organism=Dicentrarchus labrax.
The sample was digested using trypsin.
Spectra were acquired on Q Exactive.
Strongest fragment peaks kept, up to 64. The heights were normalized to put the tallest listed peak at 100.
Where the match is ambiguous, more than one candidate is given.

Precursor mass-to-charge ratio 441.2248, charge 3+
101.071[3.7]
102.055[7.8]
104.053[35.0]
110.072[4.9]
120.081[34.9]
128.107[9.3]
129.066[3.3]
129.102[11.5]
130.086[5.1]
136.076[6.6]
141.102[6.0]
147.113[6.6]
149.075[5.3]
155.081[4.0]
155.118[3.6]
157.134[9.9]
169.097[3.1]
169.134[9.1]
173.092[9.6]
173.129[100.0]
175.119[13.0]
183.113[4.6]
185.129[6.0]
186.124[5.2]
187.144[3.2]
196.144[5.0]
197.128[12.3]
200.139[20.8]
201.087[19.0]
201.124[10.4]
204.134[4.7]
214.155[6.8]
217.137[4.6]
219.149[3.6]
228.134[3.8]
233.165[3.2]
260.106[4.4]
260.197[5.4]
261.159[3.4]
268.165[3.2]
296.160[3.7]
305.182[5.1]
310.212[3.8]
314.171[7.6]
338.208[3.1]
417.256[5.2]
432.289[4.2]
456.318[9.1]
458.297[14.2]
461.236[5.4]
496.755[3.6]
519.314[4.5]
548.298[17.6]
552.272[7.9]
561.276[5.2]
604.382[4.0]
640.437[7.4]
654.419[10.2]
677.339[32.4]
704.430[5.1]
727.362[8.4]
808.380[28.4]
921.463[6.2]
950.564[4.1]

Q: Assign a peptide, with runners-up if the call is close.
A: SIEALMEMNKR
Conf.: 99%

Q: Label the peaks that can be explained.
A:
immonium E	102.055
immonium M	104.053
internal-AL-CO	157.134
internal-EA-CO	173.092
a2+	173.129
y1+	175.119
b2-H2O+	183.113
internal-AL	185.129
internal-EA	201.087
b2+	201.124
internal-IEA-H2O	296.160
internal-IEA	314.171
y3+	417.256
y7++	461.236
y8++	496.755
y4+	548.298
y9-H2O++	552.272
y9++	561.276
y5+	677.339
y6+	808.380
y7+	921.463

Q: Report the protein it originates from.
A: Discs, large homolog 3 (Drosophila) (A0A8C4HQ77), residues 790 to 800; it is shared, with other genes numbering 9.

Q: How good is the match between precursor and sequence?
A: Compared with the calculated m/z (441.2249), the error amounts to -0.3 ppm.